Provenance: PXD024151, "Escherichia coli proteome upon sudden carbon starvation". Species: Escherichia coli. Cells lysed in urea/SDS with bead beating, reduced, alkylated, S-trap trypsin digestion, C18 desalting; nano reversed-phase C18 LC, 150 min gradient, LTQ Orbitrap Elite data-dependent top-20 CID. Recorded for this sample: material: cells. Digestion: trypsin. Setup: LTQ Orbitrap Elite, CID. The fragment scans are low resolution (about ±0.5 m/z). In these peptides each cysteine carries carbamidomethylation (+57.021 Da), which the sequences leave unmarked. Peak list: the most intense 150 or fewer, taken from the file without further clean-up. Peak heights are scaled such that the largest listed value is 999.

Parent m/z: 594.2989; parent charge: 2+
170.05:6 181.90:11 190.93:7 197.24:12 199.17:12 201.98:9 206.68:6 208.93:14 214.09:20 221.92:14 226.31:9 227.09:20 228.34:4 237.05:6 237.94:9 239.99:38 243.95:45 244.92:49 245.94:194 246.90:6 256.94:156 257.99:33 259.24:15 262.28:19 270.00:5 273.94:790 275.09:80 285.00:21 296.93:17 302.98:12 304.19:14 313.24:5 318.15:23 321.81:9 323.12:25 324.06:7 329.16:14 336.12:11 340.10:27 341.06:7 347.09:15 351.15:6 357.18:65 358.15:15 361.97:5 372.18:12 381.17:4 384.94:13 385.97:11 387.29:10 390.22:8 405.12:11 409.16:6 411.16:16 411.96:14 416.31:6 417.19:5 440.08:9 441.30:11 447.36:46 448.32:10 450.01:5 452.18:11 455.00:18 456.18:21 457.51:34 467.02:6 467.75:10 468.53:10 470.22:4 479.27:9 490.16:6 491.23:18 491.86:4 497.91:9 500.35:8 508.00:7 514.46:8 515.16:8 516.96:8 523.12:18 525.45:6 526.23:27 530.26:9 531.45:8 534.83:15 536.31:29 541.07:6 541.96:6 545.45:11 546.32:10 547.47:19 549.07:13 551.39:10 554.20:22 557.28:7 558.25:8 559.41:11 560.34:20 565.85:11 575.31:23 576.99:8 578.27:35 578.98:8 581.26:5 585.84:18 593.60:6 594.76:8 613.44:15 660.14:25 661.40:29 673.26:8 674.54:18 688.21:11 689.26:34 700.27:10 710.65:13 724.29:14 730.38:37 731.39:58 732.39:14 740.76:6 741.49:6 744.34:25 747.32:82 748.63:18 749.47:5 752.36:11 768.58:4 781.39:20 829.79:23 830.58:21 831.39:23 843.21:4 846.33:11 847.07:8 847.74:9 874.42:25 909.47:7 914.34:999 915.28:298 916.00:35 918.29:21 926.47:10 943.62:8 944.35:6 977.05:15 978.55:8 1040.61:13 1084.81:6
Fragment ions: 575.31 = y(5) | 914.34 = y(8) | 273.94 = b(2) | 243.95 = y(2)-H2O | 256.94 = b(2)-NH3 | 245.94 = a(2) | 915.28 = y(8) isotope
Match: ICPELQNASR - 0.95
Modified residues: only the fixed ones; Elemental formula: C48H82N16O17S; Calculated mass: 1186.5765 Da; Error: +5.7 ppm; Share of listed intensity explained: 54%; Cleavages seen: 2 of 9; Protein match: tRNA-dihydrouridine(16) synthase (dusC, Q8XEC6); Location: 49-58; Species: Escherichia coli